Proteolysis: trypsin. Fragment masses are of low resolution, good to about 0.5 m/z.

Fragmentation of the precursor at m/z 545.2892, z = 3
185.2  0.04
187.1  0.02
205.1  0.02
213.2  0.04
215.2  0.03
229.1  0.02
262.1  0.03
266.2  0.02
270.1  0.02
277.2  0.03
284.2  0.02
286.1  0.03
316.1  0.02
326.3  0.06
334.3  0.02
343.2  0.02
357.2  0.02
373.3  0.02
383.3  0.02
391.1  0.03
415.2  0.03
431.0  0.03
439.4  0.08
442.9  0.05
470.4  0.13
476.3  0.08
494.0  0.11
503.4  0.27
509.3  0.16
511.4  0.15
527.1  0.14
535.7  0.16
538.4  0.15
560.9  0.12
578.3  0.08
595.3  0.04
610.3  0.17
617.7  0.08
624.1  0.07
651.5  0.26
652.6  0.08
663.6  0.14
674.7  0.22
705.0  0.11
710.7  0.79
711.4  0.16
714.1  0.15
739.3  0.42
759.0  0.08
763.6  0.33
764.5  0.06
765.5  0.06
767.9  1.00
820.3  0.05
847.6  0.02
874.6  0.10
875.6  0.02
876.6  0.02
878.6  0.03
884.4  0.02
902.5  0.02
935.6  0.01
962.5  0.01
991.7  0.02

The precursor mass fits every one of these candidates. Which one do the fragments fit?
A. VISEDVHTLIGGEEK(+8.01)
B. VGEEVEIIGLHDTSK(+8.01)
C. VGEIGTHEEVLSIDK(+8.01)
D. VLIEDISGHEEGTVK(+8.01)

VGEEVEIIGLHDTSK(+8.01) (B). Matched b and y ion counts: 8 for A, 15 for B, 8 for C and 5 for D.

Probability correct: 0.99
Assignments:
* 343.2 = y3
* 595.3 = y5
* 383.3 = y7^2
* 878.6 = y8
* 560.9 = y10^2
* 610.3 = y11^2
* 674.7 = y12^2
* 739.3 = y13^2
* 767.9 = y14^2
* 286.1 = b3
* 415.2 = b4
* 578.3 = y5-NH3
* 759.0 = y14-H2O^2
* 511.4 = b10-H2O^2